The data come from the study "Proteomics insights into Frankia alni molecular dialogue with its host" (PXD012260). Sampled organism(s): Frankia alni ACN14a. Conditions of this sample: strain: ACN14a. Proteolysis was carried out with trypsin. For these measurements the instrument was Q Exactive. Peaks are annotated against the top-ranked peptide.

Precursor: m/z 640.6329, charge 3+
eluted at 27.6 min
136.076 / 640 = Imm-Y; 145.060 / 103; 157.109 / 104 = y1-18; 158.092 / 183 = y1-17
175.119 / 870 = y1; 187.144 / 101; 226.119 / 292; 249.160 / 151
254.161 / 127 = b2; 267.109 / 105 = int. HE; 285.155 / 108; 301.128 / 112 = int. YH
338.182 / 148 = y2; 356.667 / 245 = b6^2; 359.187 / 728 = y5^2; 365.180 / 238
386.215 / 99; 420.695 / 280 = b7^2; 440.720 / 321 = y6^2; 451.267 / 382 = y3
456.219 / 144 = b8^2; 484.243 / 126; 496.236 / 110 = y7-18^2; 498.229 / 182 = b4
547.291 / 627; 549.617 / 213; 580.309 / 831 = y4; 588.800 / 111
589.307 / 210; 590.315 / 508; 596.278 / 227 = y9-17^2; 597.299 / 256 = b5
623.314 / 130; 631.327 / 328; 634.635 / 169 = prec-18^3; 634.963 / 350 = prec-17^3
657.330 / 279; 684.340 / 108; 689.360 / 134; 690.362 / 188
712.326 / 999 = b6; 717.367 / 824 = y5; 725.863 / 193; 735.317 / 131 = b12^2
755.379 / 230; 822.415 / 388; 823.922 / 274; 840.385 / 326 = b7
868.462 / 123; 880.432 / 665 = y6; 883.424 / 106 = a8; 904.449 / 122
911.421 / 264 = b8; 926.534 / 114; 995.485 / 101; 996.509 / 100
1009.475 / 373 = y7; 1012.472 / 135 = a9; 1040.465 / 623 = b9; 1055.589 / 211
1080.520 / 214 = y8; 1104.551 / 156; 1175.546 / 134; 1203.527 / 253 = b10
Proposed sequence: PRDEVDQAEYHELYR (prob. 99%)
PTMs: none | Formula: C83H122N24O29 | Theoretical neutral mass: 1918.8810 Da | Precursor mass error: -2.1 ppm | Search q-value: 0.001 | Protein: Chaperone protein HtpG (htpG, Q0RIP0) | Stretches of unproven order: P1-R2, D3-E4